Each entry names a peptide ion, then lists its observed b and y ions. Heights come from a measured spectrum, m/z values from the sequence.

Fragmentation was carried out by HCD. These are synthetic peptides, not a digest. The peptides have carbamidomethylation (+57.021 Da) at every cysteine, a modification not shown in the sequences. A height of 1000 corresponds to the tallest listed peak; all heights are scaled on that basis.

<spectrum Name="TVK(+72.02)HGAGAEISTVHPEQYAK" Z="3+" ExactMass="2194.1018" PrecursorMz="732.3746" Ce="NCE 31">
<mzs>735.367 147.113 897.942 923.458 462.233 218.150 829.413 872.426 201.123 989.487 486.251 1159.574 1460.749 562.291 730.878 1123.574 401.239 723.378 1072.542 1272.658 907.955 1224.622 1401.701 580.291 518.775 1323.690 381.213 794.416 397.711 538.298 662.349 368.187 638.314</mzs>
<intensities>1000 821 490 366 352 340 281 265 196 195 187 187 169 165 161 157 148 147 134 122 111 94 77 61 53 46 45 41 35 33 33 27 17</intensities>
<assignment>"y6" "y1" "y17++" "b9" "b9++" "y2" "y16++" "y7" "b2" "b18++" "y8++" "y10" "b14" "b11++" "b14++" "b11" "b3" "b7" "y9" "y11" "b17++" "b12" "y12" "y10++" "b10++" "b13" "y3" "b8" "b8++" "b4" "b13++" "y6++" "y5"</assignment>
</spectrum>

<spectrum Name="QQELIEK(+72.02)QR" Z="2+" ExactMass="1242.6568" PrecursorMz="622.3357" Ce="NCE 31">
<mzs>632.336 745.420 503.294 858.504 987.547 175.119 303.178 257.124 386.167 373.214 499.251 429.756 612.335 316.672 494.277 741.378 471.251 535.280 1115.605</mzs>
<intensities>1000 813 384 324 324 288 190 128 74 32 25 23 15 7 5 3 3 2 1</intensities>
<assignment>"y4" "y5" "y3" "y6" "y7" "y1" "y2" "b2" "b3" "y5++" "b4" "y6++" "b5" "y4++" "y7++" "b6" "b7++" "b8++" "y8"</assignment>
</spectrum>

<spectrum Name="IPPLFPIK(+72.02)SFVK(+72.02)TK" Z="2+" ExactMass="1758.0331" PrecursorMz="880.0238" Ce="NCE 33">
<mzs>823.482 1191.698 1548.904 211.144 448.277 308.197 1338.767 568.349 781.445 981.562 248.160 147.113 421.281 596.353 774.955 669.887 1451.851 547.345 1094.646 694.413</mzs>
<intensities>1000 867 479 460 243 228 222 211 186 155 145 144 122 88 80 76 64 60 42 37</intensities>
<assignment>"y13++" "y9" "y12" "b2" "y3" "b3" "y10" "b5" "y6" "y7" "y2" "y1" "b4" "y9++" "y12++" "y10++" "y11" "y4" "y8" "y5"</assignment>
</spectrum>

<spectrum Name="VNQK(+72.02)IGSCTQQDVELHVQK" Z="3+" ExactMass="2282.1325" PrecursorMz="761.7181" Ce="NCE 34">
<mzs>511.299 967.521 542.293 1095.579 214.119 342.177 753.425 852.494 624.383 374.240 275.171 1324.686 147.113 1223.638 655.377 426.751 662.846 1004.991 612.323 328.192 1628.770 356.703</mzs>
<intensities>1000 993 981 848 809 809 766 728 671 577 523 326 321 305 234 96 83 80 71 68 66 64</intensities>
<assignment>"y4" "y8" "b4" "y9" "b2" "b3" "y6" "y7" "y5" "y3" "y2" "y11" "y1" "y10" "b5" "y7++" "y11++" "b17++" "y10++" "b5++" "y14" "b6++"</assignment>
</spectrum>

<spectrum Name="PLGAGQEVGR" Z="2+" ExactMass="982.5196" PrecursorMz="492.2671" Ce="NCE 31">
<mzs>175.119 773.390 886.474 211.144 645.331 268.166 716.369 232.140 443.741 460.251 339.203 387.199 588.310 524.283 752.394</mzs>
<intensities>1000 747 223 195 144 117 109 53 38 29 25 23 15 6 2</intensities>
<assignment>"y1" "y8" "y9" "b2" "y6" "b3" "y7" "y2" "y9++" "y4" "b4" "y8++" "y5" "b6" "b8"</assignment>
</spectrum>

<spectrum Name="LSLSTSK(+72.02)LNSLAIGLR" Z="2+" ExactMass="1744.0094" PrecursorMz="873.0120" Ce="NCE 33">
<mzs>956.589 843.505 1243.737 345.224 1344.785 1156.705 1431.817 201.123 529.346 729.462 175.119 458.309 401.239 642.430 314.207 1544.901 288.203 589.319 502.287 789.435 1631.933 578.856</mzs>
<intensities>1000 871 674 505 491 476 431 406 321 291 263 191 176 141 117 65 46 38 38 29 29 11</intensities>
<assignment>"y9" "y8" "y11" "y3" "y12" "y10" "y13" "b2" "y5" "y7" "y1" "y4" "b4" "y6" "b3" "y14" "y2" "b6" "b5" "b7" "y15" "y10++"</assignment>
</spectrum>

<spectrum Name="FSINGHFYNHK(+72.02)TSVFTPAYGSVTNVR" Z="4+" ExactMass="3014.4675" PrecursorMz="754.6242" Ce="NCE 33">
<mzs>732.400 895.463 489.278 675.378 1063.553 852.910 966.500 803.376 803.383 759.860 175.119 926.444 709.336 588.346 532.280 976.968 1217.549 1061.013 656.315 388.230 235.108 348.192 1080.490 738.371</mzs>
<intensities>1000 567 488 349 268 263 254 216 216 206 202 189 189 187 129 114 95 85 76 72 63 57 54 35</intensities>
<assignment>"y7" "y8" "y4" "y6" "y10" "b14++" "y9" "b13++" "b7" "b12++" "y1" "b15++" "b11++" "y5" "y10++" "b16++" "b10" "b18++" "b6" "y3" "b2" "b3" "b9" "y19+++"</assignment>
</spectrum>

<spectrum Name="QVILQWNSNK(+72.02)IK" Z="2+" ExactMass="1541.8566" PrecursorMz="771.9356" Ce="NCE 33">
<mzs>228.134 147.113 260.197 1315.737 341.218 658.372 582.361 454.302 1283.674</mzs>
<intensities>1000 476 412 371 195 53 36 34 28</intensities>
<assignment>"b2" "y1" "y2" "y10" "b3" "y10++" "b5" "b4" "b10"</assignment>
</spectrum>

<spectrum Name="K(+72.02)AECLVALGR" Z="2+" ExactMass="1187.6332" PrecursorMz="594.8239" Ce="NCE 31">
<mzs>272.160 175.119 416.262 515.330 401.203 232.140 628.414 345.224 507.768 1014.529 957.507 394.726 337.663</mzs>
<intensities>1000 921 810 623 596 495 389 283 93 68 47 25 5</intensities>
<assignment>"b2" "y1" "y4" "y5" "b3" "y2" "y6" "y3" "b9++" "b9" "b8" "y7++" "b5++"</assignment>
</spectrum>

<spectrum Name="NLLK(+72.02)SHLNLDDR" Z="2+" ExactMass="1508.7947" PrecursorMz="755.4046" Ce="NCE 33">
<mzs>969.475 1169.591 290.146 228.134 882.443 1282.675 175.119 341.218 745.384 632.300 641.841 585.299 1220.663 405.173 765.425 698.383 518.257 441.725 878.509 485.241 541.334 992.552 1335.690 628.366 1105.636</mzs>
<intensities>1000 737 726 609 414 365 347 323 322 256 248 210 97 87 76 74 66 66 62 57 45 41 33 26 17</intensities>
<assignment>"y8" "y9" "y2" "b2" "y7" "y10" "y1" "b3" "y6" "y5" "y10++" "y9++" "b10" "y3" "b6" "y11++" "y4" "y7++" "b7" "y8++" "b4" "b8" "b11" "b5" "b9"</assignment>
</spectrum>

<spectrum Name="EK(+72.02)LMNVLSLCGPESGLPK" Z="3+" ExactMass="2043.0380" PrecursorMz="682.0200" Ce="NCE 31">
<mzs>244.166 784.420 787.402 688.333 727.398 147.113 443.250 330.166 364.203 707.857 630.820 357.250 394.205 494.263 501.303 344.670 414.271 987.518 1257.651 630.346 857.947 450.747</mzs>
<intensities>1000 628 580 334 333 280 133 125 103 85 75 74 63 44 37 34 26 21 17 10 10 9</intensities>
<assignment>"y2" "y8" "b6" "b5" "y7" "y1" "b3" "b2" "y7++" "b12++" "b10++" "y3" "b6++" "b8++" "y5" "b5++" "y4" "b8" "y12" "y6" "y16++" "b7++"</assignment>
</spectrum>

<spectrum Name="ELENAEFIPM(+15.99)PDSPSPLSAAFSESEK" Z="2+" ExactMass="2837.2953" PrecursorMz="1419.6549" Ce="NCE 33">
<mzs>1648.770 1349.658 1165.573 1436.690 797.368 955.437 726.330 557.257 868.405 833.368 579.262 1892.858 243.134 363.187 686.299</mzs>
<intensities>1000 926 817 730 541 496 476 407 390 373 369 366 361 323 303</intensities>
<assignment>"y16" "y13" "y11" "y14" "y7" "y9" "y6" "b5" "y8" "b7" "y5" "y18" "b2" "y3" "b6"</assignment>
</spectrum>

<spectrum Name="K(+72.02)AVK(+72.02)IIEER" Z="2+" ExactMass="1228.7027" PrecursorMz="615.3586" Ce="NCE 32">
<mzs>958.557 859.488 272.160 371.229 659.372 1029.594 175.119 546.288 304.162 433.204 571.345 330.190 684.429 430.248 479.782 286.176</mzs>
<intensities>1000 845 769 761 604 471 446 405 277 271 128 106 88 76 56 4</intensities>
<assignment>"y7" "y6" "b2" "b3" "y5" "y8" "y1" "y4" "y2" "y3" "b4" "y5++" "b5" "y6++" "y7++" "b4++"</assignment>
</spectrum>

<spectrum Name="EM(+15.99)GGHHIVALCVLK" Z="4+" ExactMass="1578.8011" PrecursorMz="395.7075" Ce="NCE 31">
<mzs>147.113 260.197 474.721 359.265 389.669 439.203 333.127 665.246 948.436 531.263 778.330 293.138 277.085 877.398 528.187 391.128 352.212 703.417 1061.520 180.136 623.858 632.380 484.260 407.855</mzs>
<intensities>1000 625 572 458 260 216 197 130 112 98 66 55 49 38 23 21 18 16 13 12 12 6 4 3</intensities>
<assignment>"y1" "y2" "b9++" "y3" "b7++" "b8++" "b6++" "b6" "b9" "b10++" "b7" "b8+++" "b2" "b8" "b5" "b4" "y6++" "y6" "b10" "y3++" "y11++" "y5" "y13+++" "b11+++"</assignment>
</spectrum>